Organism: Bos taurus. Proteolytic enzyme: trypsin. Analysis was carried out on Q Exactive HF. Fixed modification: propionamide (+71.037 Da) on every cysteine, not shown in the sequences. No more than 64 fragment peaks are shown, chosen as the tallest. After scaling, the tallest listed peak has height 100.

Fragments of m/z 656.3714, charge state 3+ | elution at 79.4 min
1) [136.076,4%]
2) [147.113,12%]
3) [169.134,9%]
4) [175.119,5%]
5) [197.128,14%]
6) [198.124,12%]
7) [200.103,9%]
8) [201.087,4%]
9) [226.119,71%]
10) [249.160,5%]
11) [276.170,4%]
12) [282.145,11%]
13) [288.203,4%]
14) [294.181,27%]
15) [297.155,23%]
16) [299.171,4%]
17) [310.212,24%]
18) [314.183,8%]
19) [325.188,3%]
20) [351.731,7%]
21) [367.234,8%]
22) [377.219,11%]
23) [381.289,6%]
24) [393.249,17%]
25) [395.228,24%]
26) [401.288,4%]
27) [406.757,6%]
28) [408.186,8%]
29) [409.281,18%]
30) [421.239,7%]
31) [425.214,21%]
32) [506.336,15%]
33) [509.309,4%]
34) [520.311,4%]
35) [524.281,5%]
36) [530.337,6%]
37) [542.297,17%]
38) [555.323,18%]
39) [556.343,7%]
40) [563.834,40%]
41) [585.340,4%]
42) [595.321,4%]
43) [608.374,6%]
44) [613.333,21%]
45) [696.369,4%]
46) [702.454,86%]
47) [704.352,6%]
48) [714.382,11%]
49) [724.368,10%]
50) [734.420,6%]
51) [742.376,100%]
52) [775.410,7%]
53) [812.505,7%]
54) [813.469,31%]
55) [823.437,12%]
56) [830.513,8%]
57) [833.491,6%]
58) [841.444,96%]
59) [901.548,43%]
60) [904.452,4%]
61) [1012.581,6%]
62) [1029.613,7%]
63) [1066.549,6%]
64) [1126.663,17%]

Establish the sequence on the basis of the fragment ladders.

The precursor appears at m/z 656.3714 with charge 3+; its neutral mass is 1966.092 Da.

y-ion ladder, read starting at the C-terminus, from H2O plus a proton (19.018):
y1 147.113: +128.095 = K
y2 294.181: +147.068 = F
y3 393.249: +99.068 = V
y4 506.336: +113.087 = L/I
y6 702.454: +196.118 = possibly P + V
y7 830.513: +128.059 = Q
y8 901.548: +71.035 = A
y9 1029.613: +128.065 = Q
y10 1126.663: +97.050 = P
MH+ minus the last y ion: 840.44 = residues left unassigned

Start at 1.007 (a proton) and follow the b series from the N-terminus:
b(n) 282.145: +281.138 = residues left unassigned
b(n) 395.228: +113.083 = L/I
b(n) 542.297: +147.069 = F
b(n) 613.333: +71.036 = A
b(n) 742.376: +129.043 = E
b(n) 841.444: +99.068 = V
b(n) 1066.549: +225.105 = possibly P + Q

What the steps support is [281.138 Da]LFAEVPQAQ[196.118 Da]LVFK; they leave the rest open. Leu and Ile weigh the same, so both are written L.

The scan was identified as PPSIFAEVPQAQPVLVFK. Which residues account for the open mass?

Gap 281.138 -> PPS (281.138)
Gap 196.118 -> PV (196.121)
Calculated mass 1966.093 Da; observed 1966.092 Da.

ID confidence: secure
Identified fragments: y1+ +K (147.113); y2+ +F (294.181); y3+ +V (393.249); y3++ (197.128); y4+ +L (506.336); y6+ +PV (702.454); y6++ (351.731); y7+ +Q (830.513); y8+ +A (901.548); y9+ +Q (1029.613); y10+ +P (1126.663); y10++ (563.834); b3+ +PPS (282.145); b4+ +I (395.228); b5+ +F (542.297); b6+ +A (613.333); b7+ +E (742.376); b8+ +V (841.444); b10+ +PQ (1066.549); y2-H2O+ (276.170); y9-NH3+ (1012.581); y10-NH3++ (555.323); b4-H2O+ (377.219); b5-H2O+ (524.281); b6-H2O+ (595.321); b7-H2O+ (724.368); b8-H2O+ (823.437); a4+ (367.234); a6+ (585.340); a7+ (714.382); internal PQ-CO (198.124); internal QA (200.103); internal AE (201.087); internal PQ (226.119); internal PQA (297.155); internal PVL (310.212); internal VPQ (325.188); internal PVLV (409.281); internal PQAQ (425.214)